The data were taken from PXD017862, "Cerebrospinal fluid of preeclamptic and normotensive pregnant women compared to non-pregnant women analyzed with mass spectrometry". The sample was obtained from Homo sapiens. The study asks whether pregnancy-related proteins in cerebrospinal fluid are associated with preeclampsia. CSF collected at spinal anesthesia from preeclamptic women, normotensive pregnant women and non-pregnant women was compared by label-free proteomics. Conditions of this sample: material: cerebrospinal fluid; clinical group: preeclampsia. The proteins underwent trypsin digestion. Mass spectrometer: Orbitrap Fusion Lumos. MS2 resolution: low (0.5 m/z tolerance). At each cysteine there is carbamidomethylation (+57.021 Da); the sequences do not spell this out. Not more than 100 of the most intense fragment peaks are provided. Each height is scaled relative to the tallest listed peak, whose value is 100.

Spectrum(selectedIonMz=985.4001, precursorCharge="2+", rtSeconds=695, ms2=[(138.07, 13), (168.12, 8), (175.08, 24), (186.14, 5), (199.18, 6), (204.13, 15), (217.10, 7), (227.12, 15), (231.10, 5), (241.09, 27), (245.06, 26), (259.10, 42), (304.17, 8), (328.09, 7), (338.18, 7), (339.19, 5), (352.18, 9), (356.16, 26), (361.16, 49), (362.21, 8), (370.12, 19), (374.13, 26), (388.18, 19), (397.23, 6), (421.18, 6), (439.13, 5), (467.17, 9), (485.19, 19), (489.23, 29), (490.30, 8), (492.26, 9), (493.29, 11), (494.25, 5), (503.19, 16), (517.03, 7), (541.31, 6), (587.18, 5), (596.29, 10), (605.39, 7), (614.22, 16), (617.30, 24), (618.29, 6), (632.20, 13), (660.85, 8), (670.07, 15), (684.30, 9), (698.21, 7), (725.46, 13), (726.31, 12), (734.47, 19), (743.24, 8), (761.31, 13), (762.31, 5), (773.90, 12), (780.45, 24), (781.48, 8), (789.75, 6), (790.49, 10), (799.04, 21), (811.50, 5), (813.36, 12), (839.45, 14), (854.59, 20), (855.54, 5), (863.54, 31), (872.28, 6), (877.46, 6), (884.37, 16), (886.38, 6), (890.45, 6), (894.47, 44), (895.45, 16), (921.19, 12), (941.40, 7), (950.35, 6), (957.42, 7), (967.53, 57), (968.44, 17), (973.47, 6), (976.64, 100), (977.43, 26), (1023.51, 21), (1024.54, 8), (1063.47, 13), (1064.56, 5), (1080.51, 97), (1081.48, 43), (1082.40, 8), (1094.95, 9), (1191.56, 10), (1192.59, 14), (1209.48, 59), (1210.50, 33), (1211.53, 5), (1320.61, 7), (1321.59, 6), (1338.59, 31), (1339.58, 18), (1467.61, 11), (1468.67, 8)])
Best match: EDEEEEEGENYQKGER (99%)
Mods: none
Elemental formula: C78H116N22O38
Monoisotopic mass: 1968.7821 Da
Precursor error: +1.8 ppm
Intensity explained: 62%
Protein match: Secretogranin-1 (CHGB, P05060)
Precursor neutral mass: 1968.786 Da
Peak assignments:
p-18^2 976.64
y9 1080.51
y10 1209.48
y3 361.16
y7 894.47
y9 isotope 1081.48
y10 isotope 1210.50
y11 1338.59
y14^2 863.54
y4 489.23
b3-18 356.16
b2 245.06
b3 374.13
y5 617.30
y1 175.08
y6 780.45
y8 1023.51
y13^2 799.04
y12^2 734.47
b4-18 485.19
y11 isotope 1339.58
b4 503.19
b5-18 614.22
y7 isotope 895.45
y11^2 670.07
b2-18 227.12
b6 761.31
y9-17 1063.47
b5 632.20
y12 1467.61
y10-18 1191.56
y3 isotope 362.21
b6-18 743.24
y6 isotope 781.48
y2 304.17
y4 isotope 490.30
y11-18^2 660.85
y12 isotope 1468.67
y8 isotope 1024.54
y10^2 605.39
a2 217.10
y11-18 1320.61
y7-17 877.46
b7-18 872.28
y5 isotope 618.29
y9-17 isotope 1064.56